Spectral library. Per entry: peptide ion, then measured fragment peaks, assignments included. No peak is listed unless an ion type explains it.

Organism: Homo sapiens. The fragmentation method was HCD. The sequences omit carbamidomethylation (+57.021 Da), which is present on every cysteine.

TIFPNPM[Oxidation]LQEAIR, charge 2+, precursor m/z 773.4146
[120.082, 26] [immonium F];
[175.120, 14] [y1];
[184.110, 10] [internal PN-CO];
[187.146, 77] [a2];
[212.105, 54] [internal PN];
[215.141, 81] [b2];
[217.136, 3] [internal FP-CO];
[245.097, 2] [internal PM[Oxidation]];
[245.130, 5] [internal FP];
[359.174, 11] [internal FPN];
[359.242, 9] [y3];
[362.212, 12] [b3];
[455.264, 9] [y8-CH4SO(2+)];
[456.196, 2] [internal PNPM[Oxidation]];
[487.265, 86] [y8(2+)];
[544.286, 4] [y9(2+)];
[560.813, 9] [y10-CH4SO(2+)];
[592.813, 96] [y10(2+)];
[616.345, 12] [y5];
[634.346, 17] [y11-CH4SO(2+)];
[657.837, 3] [y11-NH3(2+)];
[666.348, 100] [y11(2+)];
[729.434, 13] [y6];
[876.468, 4] [y7];
[909.525, 43] [y8-CH4SO];
[973.520, 100] [y8];
[1023.567, 4] [y9-CH4SO];
[1087.569, 17] [y9];
[1120.621, 54] [y10-CH4SO];
[1184.619, 98] [y10];
[1331.679, 17] [y11]
Est. probability: 99%

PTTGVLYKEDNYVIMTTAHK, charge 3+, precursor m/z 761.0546
[110.072, 29] [immonium H];
[129.103, 24] [y1-H2O];
[136.076, 51] [immonium Y];
[171.113, 29] [a2];
[181.097, 13] [b2-H2O];
[199.108, 25] [b2];
[266.161, 9] [y2-H2O];
[282.145, 12] [b3-H2O];
[284.172, 29] [y2];
[357.177, 10] [b4];
[428.249, 20] [a5];
[456.252, 29] [b5];
[557.304, 35] [y5];
[569.329, 10] [b6];
[609.804, 9] [b11(2+)];
[688.343, 63] [y6];
[732.392, 10] [b7];
[775.388, 13] [y13(2+)];
[783.419, 11] [y7-H2O];
[801.427, 100] [y7];
[900.496, 36] [y8];
[913.459, 34] [b16(2+)];
[1042.036, 35] [y18(2+)];
[1092.549, 23] [y19(2+)];
[1421.687, 9] [y12]
Est. probability: 99%

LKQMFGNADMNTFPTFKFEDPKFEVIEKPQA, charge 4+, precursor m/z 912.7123
[101.073, 4] [immonium Q];
[104.054, 4] [immonium M];
[120.082, 32] [immonium F];
[226.121, 12] [internal PQ];
[226.156, 23] [internal PK];
[242.189, 22] [b2];
[260.108, 4] [internal QM];
[277.120, 5] [internal FE];
[298.142, 5] [y3-NH3];
[315.169, 54] [y3];
[370.248, 15] [b3];
[373.227, 6] [internal PKF];
[443.265, 12] [y4];
[474.275, 7] [internal PTFK];
[501.290, 6] [b4];
[520.245, 5] [internal KFED];
[572.309, 12] [y5];
[594.843, 5] [y10(2+)];
[601.339, 8] [internal PKFEV];
[643.366, 100] [y11(2+)];
[648.356, 7] [b5];
[667.312, 9] [b12-H2O(2+)];
[676.312, 6] [b12(2+)];
[685.394, 20] [y6];
[714.428, 6] [internal PKFEVI];
[717.384, 5] [y18(3+)];
[784.463, 14] [y7];
[1005.490, 9] [b9];
[1060.576, 22] [y9];
[1075.575, 31] [y18(2+)];
[1136.539, 9] [b10];
[1182.059, 30] [b20(2+)];
[1285.722, 11] [y11];
[1351.628, 6] [b12];
[1498.694, 8] [b13]
Est. probability: 98%

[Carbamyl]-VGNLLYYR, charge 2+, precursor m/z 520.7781
[115.087, 100] [a1];
[136.076, 20] [immonium Y];
[143.082, 29] [b1];
[158.092, 8] [y1-NH3];
[172.072, 15] [internal GN];
[175.119, 41] [y1];
[285.156, 20] [internal GNL];
[314.148, 9] [b3];
[321.157, 14] [y2-NH3];
[338.184, 10] [y2];
[484.220, 9] [y3-NH3];
[501.246, 31] [y3];
[614.330, 29] [y4];
[727.413, 13] [y5];
[881.455, 11] [y7-NH3];
[898.480, 42] [y7]
Est. probability: 99%

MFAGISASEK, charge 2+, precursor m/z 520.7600
[120.081, 15] [immonium F];
[129.103, 7] [y1-H2O];
[130.087, 3] [y1-NH3];
[147.113, 7] [y1];
[191.118, 5] [internal FA-CO];
[201.124, 2] [internal IS];
[219.114, 5] [internal FA];
[251.122, 100] [a2];
[258.145, 3] [y2-H2O];
[276.134, 3] [internal FAG];
[276.157, 2] [y2];
[279.117, 27] [b2];
[329.183, 2] [internal AGIS];
[350.154, 9] [b3];
[363.189, 11] [y3];
[407.177, 3] [b4];
[434.228, 6] [y4];
[634.345, 7] [y6];
[691.364, 39] [y7];
[744.387, 3] [y8-H2O];
[762.401, 96] [y8];
[909.471, 25] [y9]
Est. probability: 99%